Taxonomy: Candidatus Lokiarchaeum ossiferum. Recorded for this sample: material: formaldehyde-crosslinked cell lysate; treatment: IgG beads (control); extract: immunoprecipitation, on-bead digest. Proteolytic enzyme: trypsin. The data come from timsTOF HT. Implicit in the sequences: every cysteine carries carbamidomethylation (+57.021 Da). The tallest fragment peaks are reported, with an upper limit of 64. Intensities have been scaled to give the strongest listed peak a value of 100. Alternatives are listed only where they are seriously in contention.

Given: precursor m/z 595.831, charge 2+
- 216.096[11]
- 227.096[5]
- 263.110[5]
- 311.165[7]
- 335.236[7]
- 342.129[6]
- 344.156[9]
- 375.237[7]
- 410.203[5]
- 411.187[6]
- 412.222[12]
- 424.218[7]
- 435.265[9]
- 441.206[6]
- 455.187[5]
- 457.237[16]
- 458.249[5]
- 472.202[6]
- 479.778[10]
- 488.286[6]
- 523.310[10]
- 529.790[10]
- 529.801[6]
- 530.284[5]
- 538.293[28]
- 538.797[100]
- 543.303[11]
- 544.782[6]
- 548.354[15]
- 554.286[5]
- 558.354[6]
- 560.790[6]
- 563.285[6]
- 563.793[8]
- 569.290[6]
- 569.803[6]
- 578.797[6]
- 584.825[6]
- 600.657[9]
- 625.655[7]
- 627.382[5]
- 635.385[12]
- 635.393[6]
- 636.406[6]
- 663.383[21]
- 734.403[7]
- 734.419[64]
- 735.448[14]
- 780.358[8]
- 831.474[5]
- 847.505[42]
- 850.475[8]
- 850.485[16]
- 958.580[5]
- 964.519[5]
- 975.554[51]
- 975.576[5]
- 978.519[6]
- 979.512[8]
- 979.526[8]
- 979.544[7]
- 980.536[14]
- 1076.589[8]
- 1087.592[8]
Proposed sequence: SQQLADILFR [99%]
Formula: C53H87N15O16
Share of listed intensity explained: 35%
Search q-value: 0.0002
Observed mass: 1189.647 Da
Stretches of unproven order: S1-Q2, L8-R10
Matched peaks: 216.096: b2, 344.156: b3, 435.265: y3, 457.237: b4, 479.778: y8-NH3^2, 488.286: y8^2, 543.303: y9-H2O^2, 548.354: y4, 663.383: y5, 734.419: y6, 847.505: y7, 975.554: y8